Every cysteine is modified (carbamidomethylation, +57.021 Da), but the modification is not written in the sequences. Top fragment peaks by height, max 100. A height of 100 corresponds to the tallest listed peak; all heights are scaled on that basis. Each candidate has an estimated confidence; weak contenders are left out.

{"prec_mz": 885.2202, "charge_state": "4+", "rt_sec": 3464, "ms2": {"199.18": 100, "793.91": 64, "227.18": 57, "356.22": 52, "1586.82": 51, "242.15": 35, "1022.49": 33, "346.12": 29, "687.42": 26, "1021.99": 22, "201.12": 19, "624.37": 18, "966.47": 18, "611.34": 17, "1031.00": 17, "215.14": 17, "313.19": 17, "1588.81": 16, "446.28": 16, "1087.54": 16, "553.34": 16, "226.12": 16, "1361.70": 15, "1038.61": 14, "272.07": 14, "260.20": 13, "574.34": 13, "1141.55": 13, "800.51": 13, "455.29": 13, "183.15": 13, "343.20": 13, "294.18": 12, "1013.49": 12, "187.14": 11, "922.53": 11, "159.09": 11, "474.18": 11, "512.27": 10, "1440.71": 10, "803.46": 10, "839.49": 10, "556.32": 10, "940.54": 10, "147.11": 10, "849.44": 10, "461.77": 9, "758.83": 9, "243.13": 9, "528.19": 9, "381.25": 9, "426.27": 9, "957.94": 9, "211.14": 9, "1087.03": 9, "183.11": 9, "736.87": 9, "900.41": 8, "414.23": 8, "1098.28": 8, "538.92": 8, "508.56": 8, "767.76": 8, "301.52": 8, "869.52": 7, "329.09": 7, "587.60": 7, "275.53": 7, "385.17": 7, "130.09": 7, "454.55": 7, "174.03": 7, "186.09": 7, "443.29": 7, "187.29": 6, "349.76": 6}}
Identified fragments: y1 147.11, y2 260.20, y3 446.28, y4 574.34, y5 687.42, y6 800.51, y7^3 313.19, y8 1038.61, y10 1361.70, y12 1586.82, y12^2 793.91, y15^2 966.47, y17^2 1087.03, b2 227.18, b3 356.22, b4 455.29, b8 839.49, b9 940.54, y1-NH3 130.09, y4-H2O 556.32, y11-NH3^2 736.87, y13-NH3^2 849.44, y15-NH3^2 957.94, y16-NH3^2 1021.99, b6-H2O 611.34, b9-H2O 922.53, a2 199.18, int(PI-CO) 183.15, int(GQ) 186.09, int(IT-CO) 187.14, int(PI) 211.14, int(IT) 215.14, int(QP) 226.12, int(LQ) 242.15, int(IE) 243.13, int(TLQ) 343.20, int(QCG) 346.12, int(TLQA) 414.23, int(LQAL) 426.27, int(QCGQ) 474.18, int(PITLQ) 553.34, int(PITLQA) 624.37, imm W 159.09, y16-NH3^2+i 1022.49, y17^2+i 1087.54
Candidate peptides:
1) LIEVSSPITLQALIQCGQPQCYTHILQWLK [99%]
Modified residues: only the fixed ones
Cleavages seen: 17 of 29
Neutral mass: 3536.852 Da
Residues whose order the peaks leave open: S5-I8, L10-L13, I14-Q15, C16-Q18, P19-Q20, C21-Y22

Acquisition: Proteolysis was carried out with trypsin. The peptides were measured on Q Exactive.